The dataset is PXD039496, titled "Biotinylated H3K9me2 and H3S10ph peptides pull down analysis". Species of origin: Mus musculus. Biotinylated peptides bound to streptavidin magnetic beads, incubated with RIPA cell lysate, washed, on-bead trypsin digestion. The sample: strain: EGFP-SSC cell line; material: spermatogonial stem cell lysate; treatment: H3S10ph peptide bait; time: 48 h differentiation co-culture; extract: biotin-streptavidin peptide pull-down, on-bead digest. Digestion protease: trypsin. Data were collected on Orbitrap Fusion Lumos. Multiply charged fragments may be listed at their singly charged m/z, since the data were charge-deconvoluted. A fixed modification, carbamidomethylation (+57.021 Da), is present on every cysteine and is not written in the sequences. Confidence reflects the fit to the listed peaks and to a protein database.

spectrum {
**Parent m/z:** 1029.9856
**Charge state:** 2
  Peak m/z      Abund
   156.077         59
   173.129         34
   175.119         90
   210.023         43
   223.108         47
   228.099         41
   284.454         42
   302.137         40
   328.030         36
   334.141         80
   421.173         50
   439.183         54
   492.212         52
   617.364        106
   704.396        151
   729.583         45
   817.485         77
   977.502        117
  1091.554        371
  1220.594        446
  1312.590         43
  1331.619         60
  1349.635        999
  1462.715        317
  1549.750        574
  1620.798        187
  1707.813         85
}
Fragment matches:
175.12 → y1
617.36 → y5
704.40 → y6
817.49 → y7
977.50 → y8
1091.55 → y9
1220.59 → y10
1349.64 → y11
1462.72 → y12
1549.75 → y13
1620.80 → y14
1707.81 → y15
439.18 → b4
1331.62 → y11-H2O
334.14 → b3-H2O
421.17 → b4-H2O
492.21 → b5-H2O
Peptide call: TSYSASIEENCLSSELIR
Conf.: 99%
Molecular formula: C85H139N23O34S
Calculated monoisotopic mass: 2057.9575 Da
Cleavages seen: 12 of 17
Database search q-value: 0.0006
Source protein: Desmoglein-4 (Dsg4, Q7TMD7)
Residues: 272-289
Neutral mass: 2057.957 Da